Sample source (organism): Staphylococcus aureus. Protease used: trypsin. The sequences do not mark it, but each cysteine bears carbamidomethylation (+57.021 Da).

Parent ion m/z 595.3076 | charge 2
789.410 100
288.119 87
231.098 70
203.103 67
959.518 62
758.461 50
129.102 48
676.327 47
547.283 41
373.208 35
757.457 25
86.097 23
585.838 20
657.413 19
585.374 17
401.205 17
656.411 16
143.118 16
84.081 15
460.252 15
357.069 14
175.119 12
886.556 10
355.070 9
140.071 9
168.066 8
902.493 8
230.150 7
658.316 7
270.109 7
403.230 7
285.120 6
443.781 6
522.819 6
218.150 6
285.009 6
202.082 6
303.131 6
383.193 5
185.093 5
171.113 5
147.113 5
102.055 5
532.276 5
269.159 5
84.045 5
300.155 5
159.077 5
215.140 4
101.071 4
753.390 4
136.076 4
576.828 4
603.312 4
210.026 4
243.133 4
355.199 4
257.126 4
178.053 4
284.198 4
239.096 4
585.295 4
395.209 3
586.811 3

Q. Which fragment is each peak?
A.
147.113: y1 +K
218.150: y2 +A
403.230: y4 +GQ
460.252: y5 +G
547.283: y6 +S
676.327: y7 +E
789.410: y8 +I
395.209: y8++
902.493: y9 +I
959.518: y10 +G
231.098: b2 +TE
288.119: b3 +G
401.205: b4 +I
129.102: y1-H2O
658.316: y7-H2O
270.109: b3-H2O
383.193: b4-H2O
203.103: a2
373.208: a4
143.118: int. GI-CO
171.113: int. GI
215.140: int. IE-CO
243.133: int. IE
257.126: int. GQA
284.198: int. GII
300.155: int. EGI
84.045: immonium E-H2O
84.081: immonium K-NH3
86.097: immonium L/I
101.071: immonium Q
102.055: immonium E

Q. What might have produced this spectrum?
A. TEGIIESGGQAK
Confidence: 0.99
Runners-up: none
Likely co-fragmented peptide: SGGTKTAPVTIR, 2+, precursor 594.34. Ions: y1 175.119, b3 202.082, b4 303.131, b6 532.276, y5 585.374, b7 603.312, y6 656.411, y7 757.457